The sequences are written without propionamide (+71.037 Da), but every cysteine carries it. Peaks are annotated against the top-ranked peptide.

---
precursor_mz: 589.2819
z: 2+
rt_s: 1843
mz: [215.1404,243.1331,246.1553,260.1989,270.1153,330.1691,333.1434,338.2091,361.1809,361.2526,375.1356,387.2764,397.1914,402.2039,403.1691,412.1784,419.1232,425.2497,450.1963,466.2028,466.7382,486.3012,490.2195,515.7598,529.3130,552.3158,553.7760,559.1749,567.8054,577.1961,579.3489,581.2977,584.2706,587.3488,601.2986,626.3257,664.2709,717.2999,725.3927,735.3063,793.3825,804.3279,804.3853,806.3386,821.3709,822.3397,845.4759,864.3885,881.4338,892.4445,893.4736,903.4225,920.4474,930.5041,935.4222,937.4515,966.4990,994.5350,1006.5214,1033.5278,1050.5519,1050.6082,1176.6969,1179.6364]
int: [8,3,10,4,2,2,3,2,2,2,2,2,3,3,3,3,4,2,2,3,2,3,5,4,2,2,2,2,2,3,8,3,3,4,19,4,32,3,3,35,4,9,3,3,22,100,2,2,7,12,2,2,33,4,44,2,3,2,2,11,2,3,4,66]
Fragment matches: y7 822.3397, y8 935.4222, y6 735.3063, y5 664.2709, y2 246.1553, y7-H2O 804.3279, a2 215.1404, y4 490.2195, int. CED 419.1232, b2 243.1331, y6-H2O 717.2999, b3-H2O 338.2091, y3 361.1809
Candidates, best first:
1. ELLSACEDAR | 0.99
Mods: only the fixed ones
Calculated mass: 1176.5445 Da
Intensity explained: 47%
Bond coverage: 7 of 9
Order not fixed by the main ion series: E1-L2, A9-R10

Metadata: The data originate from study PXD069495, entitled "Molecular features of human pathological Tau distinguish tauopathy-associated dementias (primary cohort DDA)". The sample originates from Homo sapiens. Recorded for this sample: material: cerebral cortex; clinical group: chronic traumatic encephalopathy; extract: sarkosyl-insoluble fraction. Protease: trypsin. The data come from timsTOF Pro.